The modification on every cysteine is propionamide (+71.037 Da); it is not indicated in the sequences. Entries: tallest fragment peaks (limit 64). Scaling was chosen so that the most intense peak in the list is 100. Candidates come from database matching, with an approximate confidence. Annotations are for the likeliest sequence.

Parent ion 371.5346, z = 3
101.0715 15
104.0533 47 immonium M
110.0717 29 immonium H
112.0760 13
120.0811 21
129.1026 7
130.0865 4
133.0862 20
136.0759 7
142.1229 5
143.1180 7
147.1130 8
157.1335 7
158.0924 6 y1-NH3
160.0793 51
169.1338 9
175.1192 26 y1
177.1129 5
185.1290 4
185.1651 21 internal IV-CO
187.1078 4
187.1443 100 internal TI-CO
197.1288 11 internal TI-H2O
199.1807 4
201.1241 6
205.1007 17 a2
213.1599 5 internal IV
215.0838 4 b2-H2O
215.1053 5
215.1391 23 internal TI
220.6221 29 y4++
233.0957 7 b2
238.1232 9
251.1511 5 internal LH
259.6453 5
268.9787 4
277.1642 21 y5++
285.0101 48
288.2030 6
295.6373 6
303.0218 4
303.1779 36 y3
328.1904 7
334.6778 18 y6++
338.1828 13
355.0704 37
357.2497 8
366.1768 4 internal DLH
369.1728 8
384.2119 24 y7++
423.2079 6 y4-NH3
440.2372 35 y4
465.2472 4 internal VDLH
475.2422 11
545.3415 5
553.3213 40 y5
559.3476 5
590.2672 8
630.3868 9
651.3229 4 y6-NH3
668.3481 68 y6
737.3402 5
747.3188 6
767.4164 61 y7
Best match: MTIVDLHGAR (99%)
Modified residues: none | Chemical formula: C47H81N15O14S | Monoisotopic mass: 1111.5808 Da | Error: +1.0 ppm | Explained intensity: 62% | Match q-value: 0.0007 | Neutral mass: 1111.582 Da | Cleavage: one end was not made by the enzyme

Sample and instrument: The protease here was trypsin. The spectra were recorded on Q Exactive.